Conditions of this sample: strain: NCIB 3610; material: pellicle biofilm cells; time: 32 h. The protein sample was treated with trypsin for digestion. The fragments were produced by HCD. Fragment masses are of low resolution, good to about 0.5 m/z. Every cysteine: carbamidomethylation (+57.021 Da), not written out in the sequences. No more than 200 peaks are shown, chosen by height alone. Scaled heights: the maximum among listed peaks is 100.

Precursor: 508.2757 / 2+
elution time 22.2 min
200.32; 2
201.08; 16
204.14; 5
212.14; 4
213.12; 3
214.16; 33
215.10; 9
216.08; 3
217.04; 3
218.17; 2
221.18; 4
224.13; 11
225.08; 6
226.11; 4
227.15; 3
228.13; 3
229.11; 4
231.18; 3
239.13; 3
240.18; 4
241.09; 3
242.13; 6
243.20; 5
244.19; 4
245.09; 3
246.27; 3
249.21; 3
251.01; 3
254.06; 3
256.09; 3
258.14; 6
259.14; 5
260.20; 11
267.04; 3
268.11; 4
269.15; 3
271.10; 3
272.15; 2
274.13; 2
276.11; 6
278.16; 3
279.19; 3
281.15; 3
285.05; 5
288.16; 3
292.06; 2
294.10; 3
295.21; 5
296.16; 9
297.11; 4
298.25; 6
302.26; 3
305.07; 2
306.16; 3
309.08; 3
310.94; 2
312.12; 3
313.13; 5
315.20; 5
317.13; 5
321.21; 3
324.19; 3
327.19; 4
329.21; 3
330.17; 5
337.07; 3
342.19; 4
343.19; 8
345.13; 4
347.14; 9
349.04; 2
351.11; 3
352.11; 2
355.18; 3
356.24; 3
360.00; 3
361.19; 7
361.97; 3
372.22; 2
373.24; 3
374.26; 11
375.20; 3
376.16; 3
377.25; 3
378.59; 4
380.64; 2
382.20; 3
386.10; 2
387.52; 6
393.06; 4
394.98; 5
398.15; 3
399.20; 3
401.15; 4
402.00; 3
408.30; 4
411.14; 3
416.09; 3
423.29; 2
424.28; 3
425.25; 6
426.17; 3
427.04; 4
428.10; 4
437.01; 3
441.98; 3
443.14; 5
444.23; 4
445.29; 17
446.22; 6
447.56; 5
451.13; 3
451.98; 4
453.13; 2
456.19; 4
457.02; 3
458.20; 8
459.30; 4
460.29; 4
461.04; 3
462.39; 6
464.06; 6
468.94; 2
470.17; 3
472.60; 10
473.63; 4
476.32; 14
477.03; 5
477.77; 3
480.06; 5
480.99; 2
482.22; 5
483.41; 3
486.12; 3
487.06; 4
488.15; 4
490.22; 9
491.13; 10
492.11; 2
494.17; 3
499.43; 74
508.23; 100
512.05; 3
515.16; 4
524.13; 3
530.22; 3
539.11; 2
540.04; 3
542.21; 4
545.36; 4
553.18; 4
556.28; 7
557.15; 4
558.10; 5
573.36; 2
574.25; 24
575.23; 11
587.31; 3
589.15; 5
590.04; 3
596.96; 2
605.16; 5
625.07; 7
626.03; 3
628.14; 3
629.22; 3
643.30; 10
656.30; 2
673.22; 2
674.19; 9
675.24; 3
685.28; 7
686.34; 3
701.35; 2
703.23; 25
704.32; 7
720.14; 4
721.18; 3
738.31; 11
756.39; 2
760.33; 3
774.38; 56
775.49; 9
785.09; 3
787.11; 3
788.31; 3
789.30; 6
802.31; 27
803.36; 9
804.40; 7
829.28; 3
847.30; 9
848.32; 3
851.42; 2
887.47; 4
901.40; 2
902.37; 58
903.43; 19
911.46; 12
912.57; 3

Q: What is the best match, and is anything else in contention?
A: QIAEEAGGIK, 0.99

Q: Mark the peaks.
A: a2 (214.16); b2-H2O (224.13); b2 (242.13); y2 (260.20); b3-H2O (295.21); b3-NH3 (296.16); y4 (374.26); y4 13C (375.20); y5 (445.29); y5 13C (446.22); precursor-H2O^2+ (499.43); y6-H2O (556.28); y6 (574.25); y6 13C (575.23); y7 (703.23); y7 13C (704.32); b8-H2O (738.31); y8 (774.38); y8 13C (775.49); y9 (887.47)

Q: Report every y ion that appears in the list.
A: y2, y4, y5, y6, y7, y8 and y9.